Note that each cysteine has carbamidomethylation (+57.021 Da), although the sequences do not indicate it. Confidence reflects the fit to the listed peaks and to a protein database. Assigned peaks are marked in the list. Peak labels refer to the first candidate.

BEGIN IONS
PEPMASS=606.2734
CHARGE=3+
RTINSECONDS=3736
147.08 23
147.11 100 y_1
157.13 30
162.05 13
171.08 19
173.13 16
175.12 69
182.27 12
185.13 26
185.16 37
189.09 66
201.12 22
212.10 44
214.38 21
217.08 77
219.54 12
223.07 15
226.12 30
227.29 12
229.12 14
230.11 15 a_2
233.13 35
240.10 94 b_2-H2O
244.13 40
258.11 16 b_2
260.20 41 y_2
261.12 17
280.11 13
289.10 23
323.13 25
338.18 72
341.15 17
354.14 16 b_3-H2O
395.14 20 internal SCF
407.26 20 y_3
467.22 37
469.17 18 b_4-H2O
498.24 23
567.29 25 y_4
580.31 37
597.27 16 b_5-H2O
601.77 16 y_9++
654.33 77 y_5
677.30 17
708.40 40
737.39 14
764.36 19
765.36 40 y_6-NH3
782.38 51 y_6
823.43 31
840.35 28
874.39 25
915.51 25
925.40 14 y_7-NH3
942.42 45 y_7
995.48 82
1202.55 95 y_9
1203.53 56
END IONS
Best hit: EQNDKPYCQSCFLK, near certain, 99%
Mods: only the fixed ones
Chemical formula: C77H117N21O26S2
Theoretical neutral mass: 1815.7920 Da
Explained intensity: 37%
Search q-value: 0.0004
Source protein: Paxillin (Pxn, Q66H76)
Measured neutral mass: 1815.798 Da
Stretches of unproven order: E1-Q2, N3-K5, P6-Y7

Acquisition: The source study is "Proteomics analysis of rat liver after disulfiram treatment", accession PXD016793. The biological source of the sample is Rattus norvegicus. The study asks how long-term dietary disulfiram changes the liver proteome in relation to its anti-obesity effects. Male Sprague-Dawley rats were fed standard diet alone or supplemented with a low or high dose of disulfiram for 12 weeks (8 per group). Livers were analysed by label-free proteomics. Enzymatic digestion was performed using trypsin. MS instrument: Q Exactive | fragmentation: HCD.